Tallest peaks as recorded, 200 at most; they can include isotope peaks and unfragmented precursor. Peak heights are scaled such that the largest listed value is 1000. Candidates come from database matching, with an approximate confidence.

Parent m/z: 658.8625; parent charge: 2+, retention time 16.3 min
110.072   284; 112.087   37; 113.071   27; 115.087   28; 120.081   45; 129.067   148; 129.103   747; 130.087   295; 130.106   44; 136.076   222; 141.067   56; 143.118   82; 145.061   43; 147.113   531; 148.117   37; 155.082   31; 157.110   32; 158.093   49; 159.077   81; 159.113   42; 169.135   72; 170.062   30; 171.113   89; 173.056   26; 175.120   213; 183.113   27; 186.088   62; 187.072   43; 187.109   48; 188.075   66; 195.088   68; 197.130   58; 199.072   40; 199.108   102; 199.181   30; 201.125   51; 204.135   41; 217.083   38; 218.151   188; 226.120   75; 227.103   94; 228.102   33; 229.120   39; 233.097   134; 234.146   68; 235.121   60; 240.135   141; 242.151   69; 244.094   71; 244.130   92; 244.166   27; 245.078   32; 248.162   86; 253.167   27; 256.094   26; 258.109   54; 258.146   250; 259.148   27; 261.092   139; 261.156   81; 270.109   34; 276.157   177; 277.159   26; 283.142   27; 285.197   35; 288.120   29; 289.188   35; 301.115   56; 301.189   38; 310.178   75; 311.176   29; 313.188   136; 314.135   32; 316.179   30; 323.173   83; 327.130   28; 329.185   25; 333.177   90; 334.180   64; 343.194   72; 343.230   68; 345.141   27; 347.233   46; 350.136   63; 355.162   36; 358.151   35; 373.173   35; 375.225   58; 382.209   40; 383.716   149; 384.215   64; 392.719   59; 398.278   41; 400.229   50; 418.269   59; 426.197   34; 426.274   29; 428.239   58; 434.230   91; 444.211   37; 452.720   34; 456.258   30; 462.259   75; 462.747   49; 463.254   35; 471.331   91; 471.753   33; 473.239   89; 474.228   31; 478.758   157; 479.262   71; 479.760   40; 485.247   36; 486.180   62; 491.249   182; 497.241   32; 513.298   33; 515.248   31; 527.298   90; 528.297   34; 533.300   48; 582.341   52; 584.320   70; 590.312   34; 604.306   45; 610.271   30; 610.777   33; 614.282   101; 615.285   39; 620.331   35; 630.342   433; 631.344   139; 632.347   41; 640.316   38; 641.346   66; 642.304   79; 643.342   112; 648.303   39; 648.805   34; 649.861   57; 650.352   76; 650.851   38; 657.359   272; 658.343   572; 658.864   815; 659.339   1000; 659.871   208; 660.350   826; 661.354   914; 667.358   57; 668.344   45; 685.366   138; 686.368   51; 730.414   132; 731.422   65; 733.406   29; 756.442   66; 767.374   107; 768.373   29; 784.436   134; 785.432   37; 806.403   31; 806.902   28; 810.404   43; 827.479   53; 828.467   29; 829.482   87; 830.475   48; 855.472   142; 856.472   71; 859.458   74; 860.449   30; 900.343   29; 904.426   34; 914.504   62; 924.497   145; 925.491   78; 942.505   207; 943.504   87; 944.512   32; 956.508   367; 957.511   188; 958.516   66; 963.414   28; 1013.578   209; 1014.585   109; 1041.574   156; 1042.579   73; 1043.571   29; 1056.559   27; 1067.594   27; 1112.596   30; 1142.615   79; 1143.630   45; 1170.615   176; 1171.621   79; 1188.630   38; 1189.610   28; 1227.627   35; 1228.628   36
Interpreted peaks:
147.113,y1
276.157,y2
375.225,y3
462.259,y4
533.300,y5
733.406,y7
485.247,b5
584.320,b6
685.366,b7
784.436,b8
392.719,b8 2+
855.472,b9
428.239,b9 2+
942.505,b10
471.753,b10 2+
1041.574,b11
1170.615,b12
129.103,y1-H2O
130.087,y1-NH3
258.146,y2-H2O
1142.615,y12-H2O
667.358,b7-H2O
668.344,b7-NH3
383.716,b8-H2O 2+
924.497,b10-H2O
462.747,b10-H2O 2+
756.442,a8
827.479,a9
914.504,a10
1013.578,a11
649.861,precursor-H2O 2+
650.352,precursor-NH3 2+
658.864,precursor 2+
258.109,internal-GAE
112.087,imm. R-NH3
130.106,y1-H2O M+1
148.117,y1 M+1
259.148,y2-H2O M+1
277.159,y2 M+1
384.215,b8-H2O 2+ M+1
650.851,precursor-NH3 2+ M+1
686.368,b7 M+1
856.472,b9 M+1
943.504,b10 M+1
944.512,b10 M+2
1014.585,a11 M+1
1042.579,b11 M+1
1171.621,b12 M+1
Match: RAGAEVTVASVEK (prob. 99%)
Modifications: none
Molecular formula: C55H97N17O20
Share of listed intensity explained: 31%
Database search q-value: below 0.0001
Order not fixed by the main ion series: R1-E5

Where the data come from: Digest: trypsin. MS2 fragmentation method: HCD.